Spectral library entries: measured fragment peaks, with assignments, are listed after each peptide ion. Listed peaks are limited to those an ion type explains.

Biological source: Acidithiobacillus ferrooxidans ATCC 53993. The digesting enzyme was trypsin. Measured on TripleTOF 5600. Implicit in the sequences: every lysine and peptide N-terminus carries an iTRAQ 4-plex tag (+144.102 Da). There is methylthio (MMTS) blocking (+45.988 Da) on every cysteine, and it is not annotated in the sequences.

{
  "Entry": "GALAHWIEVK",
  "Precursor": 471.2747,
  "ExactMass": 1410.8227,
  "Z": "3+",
  "peak_list": {"110.072": [551, "imm(H)"], "145.110": [158, "cleaved tag"], "159.091": [632, "imm(W)"], "174.133": [43, "a1"], "202.134": [85, "b1"], "243.132": [35, "internal IE"], "245.174": [193, "a2"], "273.167": [506, "b2"], "291.215": [654, "y1"], "358.258": [377, "a3"], "386.251": [917, "b3"], "390.284": [359, "y2"], "429.294": [101, "a4"], "457.288": [999, "b4"], "501.317": [215, "y3-H2O"], "519.324": [237, "y3"], "566.352": [182, "a5"], "594.345": [263, "b5"], "632.409": [225, "y4"]}
}
Confidence: 0.99

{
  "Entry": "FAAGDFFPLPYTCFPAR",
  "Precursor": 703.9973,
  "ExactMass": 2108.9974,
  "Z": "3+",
  "peak_list": {"120.081": [285, "imm(F)"], "136.077": [78, "imm(Y)"], "175.116": [87, "y1"], "246.154": [93, "y2"], "292.176": [107, "b1"], "326.179": [168, "y3-NH3"], "406.255": [65, "a3"], "434.250": [182, "b3"], "491.265": [126, "b4"], "606.302": [999, "b5"], "639.280": [71, "y5"], "725.372": [190, "a6"], "740.308": [214, "y6"], "753.363": [493, "b6"], "872.434": [107, "a7"], "900.427": [287, "b7"], "903.390": [205, "y7"], "1000.440": [665, "y8"], "1210.575": [110, "y10"]}
}
Confidence: 0.99

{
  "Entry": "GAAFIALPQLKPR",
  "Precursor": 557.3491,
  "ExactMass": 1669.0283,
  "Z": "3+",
  "peak_list": {"120.081": [97, "imm(F)"], "145.110": [109, "cleaved tag"], "175.119": [42, "y1"], "202.135": [52, "b1"], "226.121": [90, "internal PQ"], "245.176": [75, "a2"], "255.150": [36, "y2-NH3"], "272.175": [108, "y2"], "273.169": [225, "b2"], "316.211": [173, "a3"], "344.204": [791, "b3"], "386.288": [38, "internal LK"], "463.275": [419, "a4"], "491.271": [999, "b4"], "514.343": [54, "internal QLK"], "527.339": [52, "y3-NH3"], "544.375": [67, "y3"], "576.361": [101, "a5"], "604.355": [447, "b5"], "611.402": [160, "internal PQLK"], "640.426": [46, "y4-NH3"], "657.447": [144, "y4"], "675.394": [305, "b6"], "768.485": [66, "y5-NH3"], "785.513": [156, "y5"], "865.539": [97, "y6-NH3"], "882.562": [986, "y6"], "995.652": [93, "y7"], "1066.685": [97, "y8"]}
}
Confidence: 0.99